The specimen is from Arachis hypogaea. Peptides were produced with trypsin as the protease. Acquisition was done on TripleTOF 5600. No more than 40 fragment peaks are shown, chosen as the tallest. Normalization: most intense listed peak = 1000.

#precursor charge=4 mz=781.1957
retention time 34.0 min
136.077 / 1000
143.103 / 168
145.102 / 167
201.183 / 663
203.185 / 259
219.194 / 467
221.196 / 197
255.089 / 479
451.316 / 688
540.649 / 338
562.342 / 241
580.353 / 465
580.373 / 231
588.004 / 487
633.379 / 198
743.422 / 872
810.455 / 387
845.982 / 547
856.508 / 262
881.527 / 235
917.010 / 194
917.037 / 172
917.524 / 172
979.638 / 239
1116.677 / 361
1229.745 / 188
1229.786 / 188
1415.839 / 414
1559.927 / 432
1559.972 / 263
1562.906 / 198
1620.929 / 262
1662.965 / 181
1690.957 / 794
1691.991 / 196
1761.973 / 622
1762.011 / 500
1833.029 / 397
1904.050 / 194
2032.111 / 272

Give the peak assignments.
ion	m/z
y1 +K(itraq8)	451.316
y2 +E	580.353
y3 +Y	743.422
y4 +L	856.508
b3 +(itraq8)-K(itraq8)LE	979.638
b4 +H	1116.677
b5 +L	1229.786
b7 +GE	1415.839
b8 +F	1562.906
b9++ +G	810.455
b9+++	540.649
b10 +A	1690.957
b10++	845.982
b11 +A	1762.011
b11+++	588.004
b12 +A	1833.029
b12++	917.037
b13 +A	1904.050
b15 +GA	2032.111
y2-H2O	562.342
a10	1662.965
imm. Y	136.077

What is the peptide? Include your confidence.
1) (itraq8)-K(itraq8)LEHLGEFGAAAAGAYALYEK(itraq8), 99%

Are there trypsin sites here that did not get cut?
Yes; the enzyme missed 1, after K1.